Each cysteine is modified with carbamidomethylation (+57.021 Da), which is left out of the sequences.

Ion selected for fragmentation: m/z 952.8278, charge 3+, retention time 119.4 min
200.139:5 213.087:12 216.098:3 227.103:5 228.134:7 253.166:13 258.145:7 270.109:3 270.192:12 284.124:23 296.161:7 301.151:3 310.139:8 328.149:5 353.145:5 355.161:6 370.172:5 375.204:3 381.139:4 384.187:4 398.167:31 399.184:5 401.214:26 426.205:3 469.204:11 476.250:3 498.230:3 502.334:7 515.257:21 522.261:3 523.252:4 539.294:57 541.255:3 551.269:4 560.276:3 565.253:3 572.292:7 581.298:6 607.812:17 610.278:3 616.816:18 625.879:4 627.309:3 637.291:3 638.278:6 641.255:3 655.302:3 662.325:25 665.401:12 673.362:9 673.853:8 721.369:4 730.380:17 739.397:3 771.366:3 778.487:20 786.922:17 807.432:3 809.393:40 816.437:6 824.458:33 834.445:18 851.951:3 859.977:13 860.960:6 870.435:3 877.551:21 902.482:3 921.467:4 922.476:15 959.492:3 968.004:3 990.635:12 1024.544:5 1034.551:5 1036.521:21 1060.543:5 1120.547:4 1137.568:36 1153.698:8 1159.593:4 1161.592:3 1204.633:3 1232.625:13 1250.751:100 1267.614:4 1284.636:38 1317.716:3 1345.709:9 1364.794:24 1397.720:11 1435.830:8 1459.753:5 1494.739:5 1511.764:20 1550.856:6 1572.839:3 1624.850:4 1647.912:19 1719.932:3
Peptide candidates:
1) LRPGDPPTPETAINLFTNLFFNPER: 99%
PTMs: none
Elemental formula: C131H198N34O38
Share of listed intensity explained: 57%
Taxon: Myxococcus xanthus
Residues the ladder does not order: L1-R2, P3-D5, P6-T8, P9-E10, P23-R25
Assigned peaks: 200.14: internal IN-CO, 213.09: internal DP, 216.10: internal TN, 227.10: internal PE, 228.13: internal IN, 253.17: b2-NH3, 270.11: internal PGD, 270.19: b2, 296.16: internal PPT, 310.14: internal DPP, 328.15: internal TPE, 375.20: internal NLF, 384.19: y3-NH3, 399.18: internal PETA, 401.21: y3, 476.25: internal NLFT, 498.23: y4-NH3, 515.26: y4, 522.26: b5-NH3, 539.29: b5, 572.29: b11-H2O++, 581.30: b11++, 607.81: b12-H2O++, 616.82: b12++, 662.33: y5, 673.36: b13++, 721.37: b14-H2O++, 730.38: b14++, 786.92: b15++, 809.39: y6, 816.44: b8-H2O, 834.45: b8, 851.95: b16-NH3++, 922.48: y7, 959.49: b18-NH3++, 968.00: b18++, 1024.54: b19++, 1036.52: y8, 1060.54: b10, 1120.55: y9-NH3, 1137.57: y9, 1159.59: y20++, 1161.59: b11, 1204.63: a12, 1232.63: b12, 1267.61: y10-NH3, 1284.64: y10, 1317.72: a13, 1345.71: b13, 1397.72: y11, 1459.75: b14, 1494.74: y12-NH3, 1511.76: y12, 1572.84: b15, 1624.85: y13

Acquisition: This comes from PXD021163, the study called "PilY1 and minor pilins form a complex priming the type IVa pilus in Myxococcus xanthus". Origin (species): Myxococcus xanthus DK 1622. Cleaved with trypsin. Data acquired on Q Exactive.